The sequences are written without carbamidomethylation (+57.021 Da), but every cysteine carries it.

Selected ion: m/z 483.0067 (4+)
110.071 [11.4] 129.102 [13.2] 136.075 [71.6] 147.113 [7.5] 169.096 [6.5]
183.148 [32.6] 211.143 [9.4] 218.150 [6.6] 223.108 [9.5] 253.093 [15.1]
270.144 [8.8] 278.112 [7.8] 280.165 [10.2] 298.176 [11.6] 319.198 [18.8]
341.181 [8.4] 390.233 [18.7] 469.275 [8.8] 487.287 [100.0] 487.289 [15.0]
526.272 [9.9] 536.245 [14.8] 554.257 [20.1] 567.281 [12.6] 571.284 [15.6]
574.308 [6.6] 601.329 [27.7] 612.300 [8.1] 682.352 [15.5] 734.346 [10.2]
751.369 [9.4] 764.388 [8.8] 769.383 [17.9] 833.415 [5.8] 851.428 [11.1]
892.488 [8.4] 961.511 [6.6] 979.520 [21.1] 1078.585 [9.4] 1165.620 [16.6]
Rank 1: HDTSLKPISVSYNPATAK 0.99
PTMs: none | Molecular formula: C85H137N23O28 | Error: -1.4 ppm | Matched intensity: 83% | Cleavages seen: 13 of 17 | Source protein: Carbonic anhydrase 1 (CA1, P00915) | Location: 41-58 | Precursor neutral mass: 1927.998 Da | Stretches of unproven order: H1-D2, T3-L5, P7-I8
Assigned peaks:
110.071 [11.4] [immonium H] 129.102 [13.2] [y(1)-H2O] 136.075 [71.6] [immonium Y] 147.113 [7.5] [y(1)] 169.096 [6.5] [int(PA)]
183.148 [32.6] [int(PI-CO)] 211.143 [9.4] [int(PI)] 218.150 [6.6] [y(2)] 223.108 [9.5] [?] 253.093 [15.1] [b(2)]
270.144 [8.8] [int(PAT)] 278.112 [7.8] [int(YN)] 280.165 [10.2] [int(PIS-H2O)] 298.176 [11.6] [int(PIS)] 319.198 [18.8] [y(3)]
341.181 [8.4] [int(PATA)] 390.233 [18.7] [y(4)] 469.275 [8.8] [y(5)-H2O] 487.287 [100.0] [y(5)] 487.289 [15.0] [?]
526.272 [9.9] [?] 536.245 [14.8] [b(5)-H2O] 554.257 [20.1] [b(5)] 567.281 [12.6] [?] 571.284 [15.6] [?]
574.308 [6.6] [b(11)-H2O(2+)] 601.329 [27.7] [y(6)] 612.300 [8.1] [?] 682.352 [15.5] [b(6)] 734.346 [10.2] [?]
751.369 [9.4] [?] 764.388 [8.8] [y(7)] 769.383 [17.9] [?] 833.415 [5.8] [y(8)-H2O] 851.428 [11.1] [y(8)]
892.488 [8.4] [b(8)] 961.511 [6.6] [b(9)-H2O] 979.520 [21.1] [b(9)] 1078.585 [9.4] [b(10)] 1165.620 [16.6] [b(11)]

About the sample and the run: The study covers Homo sapiens and Trypanosoma cruzi cruzi. Enzyme used for proteolysis: trypsin. Mass spectrometer: TripleTOF 6600.